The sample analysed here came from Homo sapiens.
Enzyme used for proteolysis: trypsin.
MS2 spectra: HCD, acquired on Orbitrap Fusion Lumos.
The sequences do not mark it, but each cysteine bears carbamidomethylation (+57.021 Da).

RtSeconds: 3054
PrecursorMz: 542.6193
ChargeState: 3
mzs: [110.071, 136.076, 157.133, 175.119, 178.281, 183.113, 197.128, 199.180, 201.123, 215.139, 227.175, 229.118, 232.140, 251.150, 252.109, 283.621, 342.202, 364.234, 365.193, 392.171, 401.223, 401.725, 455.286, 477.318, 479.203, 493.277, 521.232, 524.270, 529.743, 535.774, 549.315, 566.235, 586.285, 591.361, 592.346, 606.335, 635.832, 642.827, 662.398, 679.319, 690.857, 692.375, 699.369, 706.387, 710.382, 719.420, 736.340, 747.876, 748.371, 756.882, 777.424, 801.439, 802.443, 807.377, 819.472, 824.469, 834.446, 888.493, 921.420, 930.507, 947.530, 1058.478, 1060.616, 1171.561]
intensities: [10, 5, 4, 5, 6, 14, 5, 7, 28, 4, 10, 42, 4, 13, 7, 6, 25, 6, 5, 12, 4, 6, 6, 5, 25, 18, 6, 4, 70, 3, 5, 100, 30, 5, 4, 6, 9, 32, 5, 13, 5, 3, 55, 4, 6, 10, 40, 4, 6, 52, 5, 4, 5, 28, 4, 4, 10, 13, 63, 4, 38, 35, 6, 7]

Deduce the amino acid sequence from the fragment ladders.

Neutral mass 1624.836 Da (precursor m/z 542.6193, 3+).

y series, reading in from the C-terminus, initial value water plus a proton (19.018):
y1 175.119: +156.101 = R
y2 232.140: +57.021 = G
y3 392.171: +160.031 = C(+57.02)
y4 479.203: +87.032 = S
y5 566.235: +87.032 = S
y6 679.319: +113.084 = L/I
y7 736.340: +57.021 = G
y8 807.377: +71.037 = A
y9 921.420: +114.043 = N
y10 1058.478: +137.058 = H
y11 1171.561: +113.083 = L/I
Final y -> MH+: 454.28 = a gap of unknown composition

b series, N-terminal residue first, counted from a proton (1.007):
b2 229.118: +228.111 = maybe D + L/I, or E + V, or M + P; order not shown
b3 342.202: +113.084 = L/I
b4 455.286: +113.084 = L/I
b? 819.472: +364.186 = a gap of unknown composition
b? 947.530: +128.058 = maybe Q, or A + G; order not shown
b? 1060.616: +113.086 = L/I

Sequence with mass gaps: (228.111 Da)LLLHNAGLSSCGR. Any L could be I.

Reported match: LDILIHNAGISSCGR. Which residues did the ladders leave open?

LD weighs 228.111, for the gap of 228.111.
Whole peptide: calculated 1624.836 Da, measured 1624.836.

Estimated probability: 99%
Ions assigned: immonium H = 110.07, y1 = 175.12, internal IL-28 = 199.18, a2 = 201.12, internal IL = 227.18, b2 = 229.12, y2 = 232.14, internal IH = 251.15, internal HN = 252.11, y5^2+ = 283.62, b3 = 342.20, internal LIH = 364.23, internal IHN = 365.19, y3 = 392.17, b7-17^2+ = 401.73, b4 = 455.29, internal ILIH = 477.32, y4 = 479.20, y10-17^2+ = 521.23, y10^2+ = 529.74, y5 = 566.24, y11^2+ = 586.29, y12^2+ = 642.83, y6 = 679.32, y13-17^2+ = 690.86, y13^2+ = 699.37, y7 = 736.34, y14-18^2+ = 747.88, y14-17^2+ = 748.37, y14^2+ = 756.88, b7-17 = 802.44, y8 = 807.38, b7 = 819.47, y9 = 921.42, b9-17 = 930.51, b9 = 947.53, y10 = 1058.48, b10 = 1060.62, y11 = 1171.56